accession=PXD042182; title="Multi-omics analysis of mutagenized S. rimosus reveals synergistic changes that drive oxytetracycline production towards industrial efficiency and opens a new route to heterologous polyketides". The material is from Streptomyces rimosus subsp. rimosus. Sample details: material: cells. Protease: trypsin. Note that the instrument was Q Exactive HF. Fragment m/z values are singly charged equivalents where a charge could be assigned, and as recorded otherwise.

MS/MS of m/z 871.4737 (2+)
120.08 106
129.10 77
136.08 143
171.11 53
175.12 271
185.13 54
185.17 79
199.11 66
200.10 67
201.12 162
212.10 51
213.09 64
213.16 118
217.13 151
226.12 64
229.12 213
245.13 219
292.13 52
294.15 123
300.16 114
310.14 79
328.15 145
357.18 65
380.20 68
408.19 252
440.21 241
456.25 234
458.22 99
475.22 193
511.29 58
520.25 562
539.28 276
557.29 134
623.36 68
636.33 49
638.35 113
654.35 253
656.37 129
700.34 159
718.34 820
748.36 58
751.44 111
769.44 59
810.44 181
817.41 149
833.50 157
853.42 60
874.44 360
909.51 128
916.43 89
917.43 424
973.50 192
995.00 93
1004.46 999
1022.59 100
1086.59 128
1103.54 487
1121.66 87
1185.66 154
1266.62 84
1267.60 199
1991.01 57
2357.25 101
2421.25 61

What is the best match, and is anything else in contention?
DLAGTVVLVGVPTPEM(ox)K
Confidence in the match: 0.99
Competing matches: none found

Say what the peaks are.
y2 +M(ox)K 294.15; y4 +PE 520.25; y6 +PT 718.34; y7 +V 817.41; y8 +G 874.44; y9 +V 973.50; y10 +L 1086.59; y11 +V 1185.66; b2 +DL 229.12; b3 +A 300.16; b4 +G 357.18; b5 +T 458.22; b6 +V 557.29; b7 +V 656.37; b8 +L 769.44; b12 1121.66; y1-H2O 129.10; y4-CH4SO 456.25; y6-CH4SO 654.35; y6-H2O 700.34; y8-CH4SO 810.44; y10-CH4SO 1022.59; b5-H2O 440.21; b6-H2O 539.28; b7-H2O 638.35; b8-H2O 751.44; a2 201.12; int(PT-CO) 171.11; int(LA) 185.13; int(VL-CO) 185.17; int(PT) 199.11; int(VL) 213.16; int(TPE-H2O) 310.14; int(TPE) 328.15